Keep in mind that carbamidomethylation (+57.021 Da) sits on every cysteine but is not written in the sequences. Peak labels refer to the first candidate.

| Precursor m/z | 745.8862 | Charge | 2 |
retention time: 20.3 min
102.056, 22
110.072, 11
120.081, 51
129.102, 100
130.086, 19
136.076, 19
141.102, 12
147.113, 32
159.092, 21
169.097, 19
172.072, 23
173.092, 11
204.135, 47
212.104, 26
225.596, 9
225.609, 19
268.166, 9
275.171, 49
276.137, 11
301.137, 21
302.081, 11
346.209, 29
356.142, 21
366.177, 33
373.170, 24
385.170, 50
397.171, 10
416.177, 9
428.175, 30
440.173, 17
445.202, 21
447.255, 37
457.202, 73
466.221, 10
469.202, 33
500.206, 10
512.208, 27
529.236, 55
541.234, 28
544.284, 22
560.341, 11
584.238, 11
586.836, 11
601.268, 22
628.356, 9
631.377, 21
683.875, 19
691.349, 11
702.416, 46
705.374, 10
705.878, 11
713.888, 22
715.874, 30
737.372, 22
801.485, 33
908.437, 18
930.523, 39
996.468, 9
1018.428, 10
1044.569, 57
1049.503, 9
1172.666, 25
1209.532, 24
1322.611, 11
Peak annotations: imm E at 102.056, y1-18 at 129.102, y1-17 at 130.086, y1 at 147.113, b1 at 172.072, y2 at 204.135, y3 at 275.171, b2-17 at 302.081, y4 at 346.209, y5 at 447.255, b8(2+) at 466.221, y6 at 560.341, y12(2+) at 586.836, y7 at 631.377, y8 at 702.416, precursor-64(2+) at 713.888, precursor-17(2+) at 737.372, y9 at 801.485, y10 at 930.523, y11 at 1044.569, y12 at 1172.666
What it could be:
- [Carbamyl]-QM[Oxidation]KNEVAALTAAGK (85%)
Mods: carbamylation on the N-terminus and oxidation on M2
Formula: C61H107N19O22S
Error: +1.3 ppm
Bond coverage: 13 of 13
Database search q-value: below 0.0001
Taxon: Mus musculus
Order not shown by the fragments: none

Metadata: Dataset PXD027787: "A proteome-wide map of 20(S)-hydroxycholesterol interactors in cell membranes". Sample origin: Mus musculus. A biotinylated, photoreactive chemoproteomics probe mimicking the osteogenic oxysterol 20(S)-hydroxycholesterol was used to map its protein interactors in membranes of living mouse fibroblasts. Probe pulldowns with competition by 20(S)-hydroxycholesterol and related sterols were quantified by TMT multiplexing or label-free analysis. Recorded for this sample: strain: NIH3T3; material: cell lysate; extract: biotinylated 20(S)-hydroxycholesterol probe pulldown. Enzyme used for proteolysis: trypsin. Acquired with HCD fragmentation.